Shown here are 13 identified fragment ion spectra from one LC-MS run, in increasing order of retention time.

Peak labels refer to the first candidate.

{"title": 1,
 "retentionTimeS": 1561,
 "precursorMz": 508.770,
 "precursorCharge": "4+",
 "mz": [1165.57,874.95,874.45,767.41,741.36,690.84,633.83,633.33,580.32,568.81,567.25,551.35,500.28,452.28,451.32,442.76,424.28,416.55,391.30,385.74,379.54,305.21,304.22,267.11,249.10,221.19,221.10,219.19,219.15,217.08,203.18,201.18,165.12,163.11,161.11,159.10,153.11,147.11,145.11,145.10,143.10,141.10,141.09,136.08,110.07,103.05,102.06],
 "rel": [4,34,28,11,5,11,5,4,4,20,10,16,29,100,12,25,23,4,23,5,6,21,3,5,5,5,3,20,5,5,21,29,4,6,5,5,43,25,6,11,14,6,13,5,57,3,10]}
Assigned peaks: [(451.32, "y1+ +K(+304.21)"), (385.74, "y3++ +YR"), (442.76, "y4++ +N"), (500.28, "y5++ +N(+0.98)"), (568.81, "y6++ +H"), (379.54, "y6+++"), (633.33, "y7++ +E"), (690.84, "y8++ +D"), (741.36, "y9++ +T"), (452.28, "b1+ +(+304.21)-F"), (551.35, "b2+ +V"), (767.41, "b4+ +TD"), (424.28, "a1+"), (217.08, "internal-TD"), (249.10, "internal-EH-H2O"), (267.11, "internal-EH"), (102.06, "immonium E"), (110.07, "immonium H"), (136.08, "immonium Y"), (633.83, "y7++ 13C")]
Sequence: (+304.21)-FVTDEHN(+0.98)NYRK(+304.21)
Chance of being right: 0.90
Next best: (+304.21)-FVTDEHNN(+0.98)YRK(+304.21), 0.05
The fragments leave the site open.
Bond coverage: 9 of 10
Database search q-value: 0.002
Organism: Trichinella pseudospiralis
Stretches of unproven order: Y9-R10

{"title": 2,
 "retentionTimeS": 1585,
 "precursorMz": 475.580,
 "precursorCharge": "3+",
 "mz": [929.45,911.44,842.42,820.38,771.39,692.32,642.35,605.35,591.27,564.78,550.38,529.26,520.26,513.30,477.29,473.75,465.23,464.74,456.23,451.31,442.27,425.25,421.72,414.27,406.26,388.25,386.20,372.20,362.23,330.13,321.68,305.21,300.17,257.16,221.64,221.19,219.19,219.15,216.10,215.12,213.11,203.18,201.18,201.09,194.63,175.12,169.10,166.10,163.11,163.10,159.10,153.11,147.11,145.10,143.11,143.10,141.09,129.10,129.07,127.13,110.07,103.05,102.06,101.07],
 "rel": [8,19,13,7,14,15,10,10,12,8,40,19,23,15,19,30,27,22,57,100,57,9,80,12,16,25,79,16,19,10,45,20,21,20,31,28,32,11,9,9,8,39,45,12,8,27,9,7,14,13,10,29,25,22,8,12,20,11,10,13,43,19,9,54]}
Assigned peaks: [(175.12, "y1+ +R"), (442.27, "y4+ +PAV"), (221.64, "y4++"), (591.27, "y5+ +C(+45.99)"), (692.32, "y6+ +T"), (820.38, "y7+ +Q"), (406.26, "b1+ +(+304.21)-T"), (477.29, "b2+ +A"), (605.35, "b3+ +Q"), (257.16, "y2-NH3+"), (425.25, "y4-NH3+"), (101.07, "immonium Q"), (305.21, "intact tag")]
Sequence: (+304.21)-TAQQTC(+45.99)PAVR
Chance of being right: 0.90
Next best: none
Bond coverage: 7 of 9
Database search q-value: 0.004
Organism: Trichinella pseudospiralis
Stretches of unproven order: P7-V9

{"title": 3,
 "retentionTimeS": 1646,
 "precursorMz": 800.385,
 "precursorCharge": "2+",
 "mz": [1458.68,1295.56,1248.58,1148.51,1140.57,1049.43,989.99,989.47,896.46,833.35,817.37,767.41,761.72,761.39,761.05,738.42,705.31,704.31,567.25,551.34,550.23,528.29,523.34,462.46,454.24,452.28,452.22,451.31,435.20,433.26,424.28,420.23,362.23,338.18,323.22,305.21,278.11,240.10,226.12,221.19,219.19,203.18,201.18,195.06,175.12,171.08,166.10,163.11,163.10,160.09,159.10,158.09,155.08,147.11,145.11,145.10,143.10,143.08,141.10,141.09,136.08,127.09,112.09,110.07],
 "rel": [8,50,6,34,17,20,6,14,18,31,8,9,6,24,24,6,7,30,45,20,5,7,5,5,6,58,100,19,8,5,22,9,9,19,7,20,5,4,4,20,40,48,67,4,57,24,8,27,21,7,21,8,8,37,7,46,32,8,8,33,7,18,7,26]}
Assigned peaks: [(175.12, "y1+ +R"), (338.18, "y2+ +Y"), (452.22, "y3+ +N"), (567.25, "y4+ +N(+0.98)"), (704.31, "y5+ +H"), (833.35, "y6+ +E"), (1049.43, "y8+ +TD"), (1148.51, "y9+ +V"), (452.28, "b1+ +(+304.21)-F"), (551.34, "b2+ +V"), (767.41, "b4+ +TD"), (896.46, "b5+ +E"), (158.09, "y1-NH3+"), (435.20, "y3-NH3+"), (550.23, "y4-NH3+"), (424.28, "a1+"), (523.34, "a2+"), (278.11, "internal-NY"), (110.07, "immonium H"), (112.09, "immonium R-NH3"), (136.08, "immonium Y")]
Sequence: (+304.21)-FVTDEHN(+0.98)NYR
Chance of being right: 0.99
Next best: none
Bond coverage: 8 of 9
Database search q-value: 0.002
Organism: Trichinella pseudospiralis
Stretches of unproven order: T3-D4

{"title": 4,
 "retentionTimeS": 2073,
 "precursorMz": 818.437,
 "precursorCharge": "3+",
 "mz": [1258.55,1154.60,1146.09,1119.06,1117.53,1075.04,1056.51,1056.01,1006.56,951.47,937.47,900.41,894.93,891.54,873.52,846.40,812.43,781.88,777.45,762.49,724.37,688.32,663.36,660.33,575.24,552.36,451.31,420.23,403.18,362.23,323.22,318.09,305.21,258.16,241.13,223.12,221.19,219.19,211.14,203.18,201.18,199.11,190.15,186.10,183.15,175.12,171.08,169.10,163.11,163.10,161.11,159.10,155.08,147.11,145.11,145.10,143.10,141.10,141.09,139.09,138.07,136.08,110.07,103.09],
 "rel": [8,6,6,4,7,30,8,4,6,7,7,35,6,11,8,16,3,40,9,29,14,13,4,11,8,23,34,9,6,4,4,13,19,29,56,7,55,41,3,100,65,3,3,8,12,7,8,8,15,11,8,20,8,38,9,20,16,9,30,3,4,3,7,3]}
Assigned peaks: [(451.31, "y1+ +K(+304.21)"), (552.36, "y2+ +T"), (762.49, "y4+ +PI"), (891.54, "y5+ +E"), (1006.56, "y6+ +D"), (777.45, "y8++ +K(+304.21)D"), (258.16, "b2+ +TR"), (575.24, "b5+ +PAC(+45.99)"), (688.32, "b6+ +L"), (900.41, "b8+ +PD"), (724.37, "b10++ +K(+304.21)D"), (781.88, "b11++ +D"), (846.40, "b12++ +E"), (894.93, "b13++ +P"), (951.47, "b14++ +I"), (873.52, "y5-H2O+"), (241.13, "b2-NH3+"), (660.33, "a6+"), (812.43, "precursor-H2O+++"), (318.09, "internal-PAC(+45.99)"), (663.36, "internal-DK(+304.21)D")]
Sequence: TRPAC(+45.99)LPDK(+304.21)DDEPITK(+304.21)
Chance of being right: 0.99
Next best: none
Bond coverage: 10 of 15
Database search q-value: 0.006
Organism: Trichinella pseudospiralis
Stretches of unproven order: T1-R2, P3-C5, P7-D8, K9-D10

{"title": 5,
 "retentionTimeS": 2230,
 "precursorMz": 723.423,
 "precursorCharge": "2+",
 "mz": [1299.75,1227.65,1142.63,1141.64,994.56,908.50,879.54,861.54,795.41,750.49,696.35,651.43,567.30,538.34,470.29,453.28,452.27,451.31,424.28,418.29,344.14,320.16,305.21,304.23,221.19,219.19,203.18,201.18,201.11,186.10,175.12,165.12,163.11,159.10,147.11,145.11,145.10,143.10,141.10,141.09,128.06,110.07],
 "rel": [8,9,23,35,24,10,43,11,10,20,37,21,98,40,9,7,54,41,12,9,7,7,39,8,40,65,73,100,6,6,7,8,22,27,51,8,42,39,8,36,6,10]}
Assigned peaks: [(451.31, "y1+ +K(+304.21)"), (538.34, "y2+ +S"), (651.43, "y3+ +I"), (750.49, "y4+ +V"), (879.54, "y5+ +E"), (994.56, "y6+ +N(+0.98)"), (567.30, "b2+ +(+304.21)-FN(+0.98)"), (795.41, "b4+ +EV"), (908.50, "b5+ +I"), (424.28, "a1+"), (344.14, "internal-N(+0.98)EV")]
Sequence: (+304.21)-FN(+0.98)EVISK(+304.21)
Chance of being right: 0.99
Next best: none
Bond coverage: 6 of 6
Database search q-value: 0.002
Organism: Trichinella pseudospiralis
Stretches of unproven order: none

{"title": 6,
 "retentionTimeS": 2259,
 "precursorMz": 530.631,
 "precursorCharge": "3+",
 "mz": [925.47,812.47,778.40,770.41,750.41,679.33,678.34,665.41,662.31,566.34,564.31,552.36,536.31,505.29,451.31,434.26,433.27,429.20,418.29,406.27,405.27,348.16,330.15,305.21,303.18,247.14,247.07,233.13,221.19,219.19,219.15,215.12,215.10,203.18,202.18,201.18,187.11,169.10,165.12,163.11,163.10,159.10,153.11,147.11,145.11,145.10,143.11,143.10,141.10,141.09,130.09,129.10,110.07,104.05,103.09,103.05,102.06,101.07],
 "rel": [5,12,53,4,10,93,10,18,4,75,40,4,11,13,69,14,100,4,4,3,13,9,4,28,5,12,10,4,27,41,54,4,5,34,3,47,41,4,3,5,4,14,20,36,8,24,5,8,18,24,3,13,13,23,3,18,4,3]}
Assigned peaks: [(451.31, "y1+ +K(+304.21)"), (566.34, "y2+ +D"), (665.41, "y3+ +V"), (812.47, "y4+ +F"), (433.27, "b1+ +(+304.21)-Q"), (564.31, "b2+ +M"), (679.33, "b3+ +N(+0.98)"), (778.40, "b4+ +V"), (925.47, "b5+ +F"), (662.31, "b3-NH3+"), (405.27, "a1+"), (536.31, "a2+"), (750.41, "a4+"), (187.11, "internal-N(+0.98)V-CO"), (215.10, "internal-N(+0.98)V"), (219.15, "internal-VF-CO"), (247.07, "internal-MN(+0.98)"), (247.14, "internal-VF"), (101.07, "immonium Q"), (104.05, "immonium M")]
Sequence: (+304.21)-QMN(+0.98)VFVDK(+304.21)
Chance of being right: 0.99
Next best: none
Bond coverage: 7 of 7
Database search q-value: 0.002
Organism: Trichinella pseudospiralis
Stretches of unproven order: none

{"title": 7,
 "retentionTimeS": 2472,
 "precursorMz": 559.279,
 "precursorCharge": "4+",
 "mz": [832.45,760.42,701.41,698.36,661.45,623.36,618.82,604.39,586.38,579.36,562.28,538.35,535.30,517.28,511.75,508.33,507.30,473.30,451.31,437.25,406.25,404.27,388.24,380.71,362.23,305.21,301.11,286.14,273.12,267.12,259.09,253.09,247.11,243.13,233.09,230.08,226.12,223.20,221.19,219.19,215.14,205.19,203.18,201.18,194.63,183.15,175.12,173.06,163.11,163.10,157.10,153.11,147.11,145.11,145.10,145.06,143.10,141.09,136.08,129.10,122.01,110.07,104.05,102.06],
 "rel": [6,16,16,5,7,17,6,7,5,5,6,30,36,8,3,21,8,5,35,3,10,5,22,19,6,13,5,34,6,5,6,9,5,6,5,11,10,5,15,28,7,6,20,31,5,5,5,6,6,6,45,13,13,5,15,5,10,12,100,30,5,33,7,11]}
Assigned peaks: [(451.31, "y1+ +K(+304.21)"), (508.33, "y2+ +G"), (623.36, "y3+ +D"), (760.42, "y4+ +H"), (380.71, "y4++"), (437.25, "y5++ +I"), (511.75, "y6++ +C(+45.99)"), (562.28, "y7++ +T"), (618.82, "y8++ +L"), (406.25, "b1+ +(+304.21)-T"), (535.30, "b2+ +E"), (698.36, "b3+ +Y"), (517.28, "b2-H2O+"), (507.30, "a2+"), (230.08, "internal-N(+0.98)GG"), (301.11, "internal-N(+0.98)GGA"), (102.06, "immonium E"), (110.07, "immonium H"), (136.08, "immonium Y"), (305.21, "intact tag")]
Sequence: (+304.21)-TEYN(+0.98)GGALTC(+45.99)IHDGK(+304.21)
Chance of being right: 0.90
Next best: none
Bond coverage: 11 of 14
Stretches of unproven order: N4-A7

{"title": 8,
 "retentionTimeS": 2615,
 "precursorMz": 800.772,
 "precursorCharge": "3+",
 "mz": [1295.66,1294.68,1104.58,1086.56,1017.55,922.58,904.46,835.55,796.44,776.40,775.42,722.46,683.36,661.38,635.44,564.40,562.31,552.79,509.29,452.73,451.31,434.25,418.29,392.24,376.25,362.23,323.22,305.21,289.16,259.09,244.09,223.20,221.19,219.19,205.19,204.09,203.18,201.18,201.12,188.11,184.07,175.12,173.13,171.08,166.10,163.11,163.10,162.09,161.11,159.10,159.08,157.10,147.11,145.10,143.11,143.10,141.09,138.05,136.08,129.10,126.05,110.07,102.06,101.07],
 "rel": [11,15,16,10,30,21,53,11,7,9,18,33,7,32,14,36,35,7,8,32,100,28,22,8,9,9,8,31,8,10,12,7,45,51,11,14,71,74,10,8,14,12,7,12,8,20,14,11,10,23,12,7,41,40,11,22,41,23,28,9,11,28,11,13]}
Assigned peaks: [(451.31, "y1+ +K(+304.21)"), (564.40, "y2+ +I"), (722.46, "y4+ +SA"), (835.55, "y5+ +L"), (922.58, "y6+ +S"), (434.25, "b1+ +(+304.21)-E"), (562.31, "b2+ +Q"), (661.38, "b3+ +V"), (775.42, "b4+ +N"), (904.46, "b5+ +E"), (1017.55, "b6+ +L"), (1104.58, "b7+ +S"), (1086.56, "b7-H2O+"), (101.07, "immonium Q"), (102.06, "immonium E")]
Sequence: (+304.21)-EQVNELSSTN(+0.98)ASLSAIK(+304.21)
Chance of being right: 0.85
Next best: (+304.21)-EQVNELSSTNASLSAIK(+304.21) with an M+1 precursor, 0.05
The 1 Da shift has two readings: isotope or deamidation.
Bond coverage: 12 of 16
Stretches of unproven order: S8-A11, S14-A15

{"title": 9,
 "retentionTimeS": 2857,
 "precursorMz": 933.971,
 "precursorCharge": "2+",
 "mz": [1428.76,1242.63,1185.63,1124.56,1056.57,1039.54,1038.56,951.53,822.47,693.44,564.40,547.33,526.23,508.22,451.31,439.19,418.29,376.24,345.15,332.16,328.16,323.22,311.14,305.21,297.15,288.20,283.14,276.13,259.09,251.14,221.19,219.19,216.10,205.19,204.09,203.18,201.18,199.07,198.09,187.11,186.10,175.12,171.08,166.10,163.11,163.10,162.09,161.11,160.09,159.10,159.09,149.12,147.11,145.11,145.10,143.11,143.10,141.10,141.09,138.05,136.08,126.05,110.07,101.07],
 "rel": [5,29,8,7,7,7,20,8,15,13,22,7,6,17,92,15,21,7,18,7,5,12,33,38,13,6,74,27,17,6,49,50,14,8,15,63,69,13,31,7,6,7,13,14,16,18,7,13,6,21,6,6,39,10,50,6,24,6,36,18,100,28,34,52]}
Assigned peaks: [(451.31, "y1+ +K(+304.21)"), (564.40, "y2+ +I"), (693.44, "y3+ +E"), (822.47, "y4+ +E"), (951.53, "y5+ +E"), (1038.56, "y6+ +S"), (1185.63, "y7+ +F"), (1242.63, "y8+ +G"), (1428.76, "y10+ +SV"), (311.14, "b2+ +YF"), (439.19, "b3+ +Q"), (526.23, "b4+ +S"), (508.22, "b4-H2O+"), (283.14, "a2+"), (101.07, "immonium Q"), (136.08, "immonium Y"), (305.21, "intact tag")]
Sequence: YFQSVGFSEEEIK(+304.21)
Chance of being right: 0.99
Next best: none
Bond coverage: 11 of 12
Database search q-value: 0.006
Stretches of unproven order: Y1-F2

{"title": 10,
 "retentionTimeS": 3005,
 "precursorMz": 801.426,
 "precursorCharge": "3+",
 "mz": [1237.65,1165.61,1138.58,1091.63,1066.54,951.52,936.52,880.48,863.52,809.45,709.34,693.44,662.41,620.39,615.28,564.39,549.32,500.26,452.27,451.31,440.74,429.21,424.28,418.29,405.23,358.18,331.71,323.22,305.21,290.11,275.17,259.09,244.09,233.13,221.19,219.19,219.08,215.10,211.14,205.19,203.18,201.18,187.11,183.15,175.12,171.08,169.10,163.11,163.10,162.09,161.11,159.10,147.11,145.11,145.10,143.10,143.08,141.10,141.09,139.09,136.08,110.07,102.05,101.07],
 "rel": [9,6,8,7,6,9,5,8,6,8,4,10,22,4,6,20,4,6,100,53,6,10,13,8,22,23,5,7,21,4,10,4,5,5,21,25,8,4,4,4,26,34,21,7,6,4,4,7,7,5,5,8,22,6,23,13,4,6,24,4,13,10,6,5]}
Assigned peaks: [(451.31, "y1+ +K(+304.21)"), (564.39, "y2+ +L"), (693.44, "y3+ +E"), (936.52, "y5+ +NE"), (1138.58, "y7+ +SD"), (1237.65, "y8+ +V"), (452.27, "b1+ +(+304.21)-F"), (549.32, "b2+ +P"), (662.41, "b3+ +I"), (809.45, "b4+ +M(+15.99)"), (880.48, "b5+ +A"), (951.52, "b6+ +A"), (1066.54, "b7+ +N(+0.98)"), (1165.61, "b8+ +V"), (424.28, "a1+"), (290.11, "internal-M(+15.99)AA"), (358.18, "internal-PIM(+15.99)"), (429.21, "internal-PIM(+15.99)A"), (615.28, "internal-PIM(+15.99)AAN(+0.98)"), (102.05, "immonium E")]
Sequence: (+304.21)-FPIM(+15.99)AAN(+0.98)VVSDNEELK(+304.21)
Chance of being right: 0.90
Next best: none
Bond coverage: 13 of 15
Stretches of unproven order: S10-D11, N12-E13

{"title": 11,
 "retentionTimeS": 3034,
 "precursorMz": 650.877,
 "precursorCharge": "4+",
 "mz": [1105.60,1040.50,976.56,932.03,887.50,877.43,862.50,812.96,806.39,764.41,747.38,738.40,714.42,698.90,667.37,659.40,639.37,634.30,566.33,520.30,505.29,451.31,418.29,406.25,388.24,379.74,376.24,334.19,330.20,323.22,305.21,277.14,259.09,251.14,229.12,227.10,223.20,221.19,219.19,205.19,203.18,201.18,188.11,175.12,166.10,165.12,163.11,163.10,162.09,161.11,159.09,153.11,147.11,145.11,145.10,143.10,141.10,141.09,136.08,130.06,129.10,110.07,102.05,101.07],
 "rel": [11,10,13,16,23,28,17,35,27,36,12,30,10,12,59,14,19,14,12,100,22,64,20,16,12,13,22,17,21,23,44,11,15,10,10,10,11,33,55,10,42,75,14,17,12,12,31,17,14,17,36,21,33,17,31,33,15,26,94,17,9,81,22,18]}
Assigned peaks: [(764.41, "y7+"), (976.56, "y9+ +VI"), (1105.60, "y10+ +E"), (932.03, "y14++"), (406.25, "b1+ +(+304.21)-T"), (520.30, "b2+ +N"), (667.37, "b3+ +F"), (738.40, "b4+ +A"), (698.90, "b7++ +PEK(+304.21)"), (812.96, "b9++ +VE"), (862.50, "b10++ +V"), (634.30, "y6-NH3+"), (747.38, "y7-NH3+"), (639.37, "a3+"), (659.40, "internal-PEK(+304.21)"), (887.50, "internal-PEK(+304.21)VE"), (102.05, "immonium E"), (110.07, "immonium H"), (305.21, "intact tag")]
Sequence: (+304.21)-TNFAPEK(+304.21)VEVILGAHRPN
Chance of being right: 0.99
Next best: none
Bond coverage: 9 of 17
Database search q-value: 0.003
Organism: Trichinella pseudospiralis
Stretches of unproven order: P5-K7, L12-N18

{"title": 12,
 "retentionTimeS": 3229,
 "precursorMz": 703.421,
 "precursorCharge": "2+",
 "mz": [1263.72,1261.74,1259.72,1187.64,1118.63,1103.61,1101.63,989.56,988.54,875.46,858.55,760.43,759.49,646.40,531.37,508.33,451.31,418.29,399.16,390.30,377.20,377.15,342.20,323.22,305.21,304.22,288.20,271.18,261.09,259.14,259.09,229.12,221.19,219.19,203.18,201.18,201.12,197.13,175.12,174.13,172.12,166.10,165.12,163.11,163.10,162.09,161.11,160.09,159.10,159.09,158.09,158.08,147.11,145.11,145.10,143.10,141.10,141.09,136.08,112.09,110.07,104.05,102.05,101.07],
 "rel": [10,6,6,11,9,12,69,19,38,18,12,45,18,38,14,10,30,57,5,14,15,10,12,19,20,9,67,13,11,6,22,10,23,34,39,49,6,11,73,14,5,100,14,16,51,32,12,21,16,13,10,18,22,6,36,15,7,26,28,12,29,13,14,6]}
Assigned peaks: [(175.12, "y1+ +R"), (288.20, "y2+ +I"), (760.43, "y6+"), (875.46, "y7+ +D"), (988.54, "y8+ +L"), (418.29, "b1+ +(+304.21)-L"), (531.37, "b2+ +L"), (646.40, "b3+ +D"), (759.49, "b4+ +L"), (858.55, "b5+ +V"), (1118.63, "b7+ +ME"), (158.09, "y1-NH3+"), (271.18, "y2-NH3+"), (390.30, "a1+"), (342.20, "internal-LDL"), (102.05, "immonium E"), (104.05, "immonium M"), (112.09, "immonium R-NH3")]
Sequence: (+304.21)-LLDLVMEIR
Chance of being right: 0.99
Next best: none
Bond coverage: 7 of 8
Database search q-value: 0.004
Stretches of unproven order: M6-E7

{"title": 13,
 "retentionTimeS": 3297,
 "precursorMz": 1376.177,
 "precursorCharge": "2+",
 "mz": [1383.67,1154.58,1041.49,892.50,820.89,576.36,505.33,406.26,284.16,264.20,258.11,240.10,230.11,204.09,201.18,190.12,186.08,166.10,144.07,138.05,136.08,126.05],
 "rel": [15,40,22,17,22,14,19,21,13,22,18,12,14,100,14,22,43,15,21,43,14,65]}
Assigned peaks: [(406.26, "b1+ +(+304.21)-T"), (505.33, "b2+ +V"), (576.36, "b3+ +A"), (892.50, "b7+"), (1041.49, "b8+ +C(+45.99)"), (1154.58, "b9+ +I"), (1383.67, "b11+ +TQ"), (258.11, "y3-NH3+"), (230.11, "internal-SAA")]
Sequence: (+304.21)-TVAGSATC(+45.99)ITQQEVSTLFTTSAAN
Chance of being right: 0.90
Next best: none
Bond coverage: 7 of 23
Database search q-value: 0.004
Organism: Trichinella pseudospiralis
Stretches of unproven order: G4-T7, T10-Q11, Q12-N24

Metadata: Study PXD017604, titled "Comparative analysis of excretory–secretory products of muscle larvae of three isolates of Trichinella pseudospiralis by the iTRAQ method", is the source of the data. The biological source of the sample is Trichinella pseudospiralis. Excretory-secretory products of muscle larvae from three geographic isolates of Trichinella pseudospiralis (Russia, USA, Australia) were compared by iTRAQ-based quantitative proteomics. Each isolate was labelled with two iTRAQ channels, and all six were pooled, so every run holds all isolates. The sample: material: excretory-secretory products of muscle larvae; time: muscle larva stage; isolates mixed: USA, Australia, Russia (2 channels each). The protease here was trypsin. Instrument: Q Exactive.